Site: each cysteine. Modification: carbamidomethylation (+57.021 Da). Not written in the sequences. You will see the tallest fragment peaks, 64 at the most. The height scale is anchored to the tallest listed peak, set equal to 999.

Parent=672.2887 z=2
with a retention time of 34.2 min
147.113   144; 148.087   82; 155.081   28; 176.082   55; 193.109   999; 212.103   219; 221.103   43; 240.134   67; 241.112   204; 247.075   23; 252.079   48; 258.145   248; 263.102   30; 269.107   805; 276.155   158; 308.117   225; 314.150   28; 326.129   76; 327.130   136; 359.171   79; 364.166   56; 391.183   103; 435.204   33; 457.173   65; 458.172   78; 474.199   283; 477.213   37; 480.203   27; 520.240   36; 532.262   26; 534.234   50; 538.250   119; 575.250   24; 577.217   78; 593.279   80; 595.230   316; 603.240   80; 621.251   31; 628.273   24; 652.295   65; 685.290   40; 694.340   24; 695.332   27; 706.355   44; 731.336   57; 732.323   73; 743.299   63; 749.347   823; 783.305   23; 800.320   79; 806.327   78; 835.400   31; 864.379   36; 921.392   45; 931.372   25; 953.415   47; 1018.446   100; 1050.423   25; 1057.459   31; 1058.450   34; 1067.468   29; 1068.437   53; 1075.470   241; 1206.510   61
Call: HMGPGDPNFDEK - 0.99
Calculated monoisotopic mass: 1342.5612 Da; Cleavages seen: 11 of 11; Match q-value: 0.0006; Observed mass: 1342.563 Da; Specificity: one end was not made by the enzyme
Fragment annotation: 147.11 y1; 155.08 int GP; 212.10 int PN; 241.11 a2; 258.15 y2-H2O; 263.10 int FD; 269.11 b2; 276.16 y2; 308.12 b3-H2O; 326.13 b3; 327.13 int DPN; 359.17 int PNF; 391.18 y3; 474.20 int DPNF; 480.20 b5; 520.24 y4-H2O; 538.25 y4; 577.22 b6-H2O; 595.23 b6; 603.24 int PNFDE; 628.27 int PGDPNF; 652.30 y5; 731.34 y6-H2O; 732.32 y6-NH3; 749.35 y6; 806.33 b8; 864.38 y7; 921.39 y8; 1018.45 y9; 1057.46 y10-H2O; 1058.45 y10-NH3; 1075.47 y10; 1206.51 y11

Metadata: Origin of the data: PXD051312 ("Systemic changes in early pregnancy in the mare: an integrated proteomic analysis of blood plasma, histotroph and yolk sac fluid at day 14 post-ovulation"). Species sampled: Equus caballus. Digestion of the proteins employed trypsin. Fragment ions were generated by HCD.